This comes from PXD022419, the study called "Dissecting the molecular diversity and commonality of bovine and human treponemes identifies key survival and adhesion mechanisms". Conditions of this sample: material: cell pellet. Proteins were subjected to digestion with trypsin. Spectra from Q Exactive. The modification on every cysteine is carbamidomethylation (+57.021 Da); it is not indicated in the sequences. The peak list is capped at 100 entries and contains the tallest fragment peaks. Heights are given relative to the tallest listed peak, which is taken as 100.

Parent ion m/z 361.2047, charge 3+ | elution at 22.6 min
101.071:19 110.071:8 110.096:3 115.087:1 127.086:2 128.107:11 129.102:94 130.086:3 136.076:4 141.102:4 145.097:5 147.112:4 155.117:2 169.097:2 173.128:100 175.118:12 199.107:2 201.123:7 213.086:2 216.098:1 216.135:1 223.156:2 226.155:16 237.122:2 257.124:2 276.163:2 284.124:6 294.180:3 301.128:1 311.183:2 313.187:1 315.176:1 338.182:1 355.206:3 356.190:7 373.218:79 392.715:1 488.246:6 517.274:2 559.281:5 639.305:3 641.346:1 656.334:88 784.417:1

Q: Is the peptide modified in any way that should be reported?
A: No, none.

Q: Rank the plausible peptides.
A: TVPKPADPTR
Est. probability: 0.99

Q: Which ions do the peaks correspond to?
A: y1 at 175.118 | y2 at 276.163 | y3 at 373.218 | y4 at 488.246 | y5 at 559.281 | y6 at 656.334 | y7^2+ at 392.715 | b2 at 201.123 | y3-H2O at 355.206 | y3-NH3 at 356.190 | y6-NH3 at 639.305 | a2 at 173.128 | int PA-CO at 141.102 | int PA at 169.097 | int PT at 199.107 | int DP at 213.086 | int PK at 226.155 | int PAD at 284.124

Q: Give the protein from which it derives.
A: Endonuclease/exonuclease/phosphatase domain-containing protein (HMPREF9195_00879, A0AA87NV39, Treponema medium), residues 129 to 138.